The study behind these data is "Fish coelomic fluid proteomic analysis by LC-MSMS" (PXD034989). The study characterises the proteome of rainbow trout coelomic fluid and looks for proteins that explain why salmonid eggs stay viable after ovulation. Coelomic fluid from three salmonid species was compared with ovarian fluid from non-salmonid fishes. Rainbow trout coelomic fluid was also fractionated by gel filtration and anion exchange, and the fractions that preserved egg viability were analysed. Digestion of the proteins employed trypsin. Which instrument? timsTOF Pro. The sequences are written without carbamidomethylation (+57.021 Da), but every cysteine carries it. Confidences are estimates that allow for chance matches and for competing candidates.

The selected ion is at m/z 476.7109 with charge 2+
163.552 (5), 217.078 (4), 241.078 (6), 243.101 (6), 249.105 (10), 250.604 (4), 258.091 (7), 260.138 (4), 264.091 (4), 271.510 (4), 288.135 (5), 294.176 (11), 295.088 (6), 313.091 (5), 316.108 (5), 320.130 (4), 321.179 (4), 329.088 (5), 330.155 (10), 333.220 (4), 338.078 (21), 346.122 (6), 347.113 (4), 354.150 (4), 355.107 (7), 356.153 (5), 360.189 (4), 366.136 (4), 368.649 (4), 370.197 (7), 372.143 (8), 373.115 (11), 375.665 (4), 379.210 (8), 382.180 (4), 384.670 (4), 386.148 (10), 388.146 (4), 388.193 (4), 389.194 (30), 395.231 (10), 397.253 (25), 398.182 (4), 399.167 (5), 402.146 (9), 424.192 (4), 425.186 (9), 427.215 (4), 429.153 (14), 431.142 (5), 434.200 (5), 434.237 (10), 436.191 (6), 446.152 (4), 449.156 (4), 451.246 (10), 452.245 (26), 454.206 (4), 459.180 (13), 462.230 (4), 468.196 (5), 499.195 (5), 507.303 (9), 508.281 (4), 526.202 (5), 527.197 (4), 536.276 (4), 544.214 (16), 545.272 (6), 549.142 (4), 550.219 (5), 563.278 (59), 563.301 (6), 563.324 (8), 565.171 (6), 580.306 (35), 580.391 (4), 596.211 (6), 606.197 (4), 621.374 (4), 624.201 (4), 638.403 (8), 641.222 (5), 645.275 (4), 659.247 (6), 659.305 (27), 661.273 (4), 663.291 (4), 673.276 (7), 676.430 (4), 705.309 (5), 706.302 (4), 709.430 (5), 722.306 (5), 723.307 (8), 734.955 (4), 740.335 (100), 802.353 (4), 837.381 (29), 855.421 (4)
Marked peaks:
mz,ion
294.18,y2
395.23,y3
452.25,y4
580.31,y5
740.34,y6
837.38,y7
373.12,b3
659.25,b6
434.24,y4-H2O
563.28,y5-NH3
723.31,y6-NH3
355.11,b3-H2O
641.22,b6-H2O
468.20,precursor-NH3++
386.15,internal-PCQ
434.20,internal-QGTF
544.21,internal-PCQGT
Possible sequences:
* DPCQGTFK (99%)
Elemental formula: C40H61N11O14S | Theoretical neutral mass: 951.4120 Da | Error: -5.0 ppm | Bond coverage: 6 of 7 | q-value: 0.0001 | From protein: L-rhamnose-binding lectin SML-like (LOC116040852, A0A8C9X4B0) | Location: 103-110 | Observed mass: 951.407 Da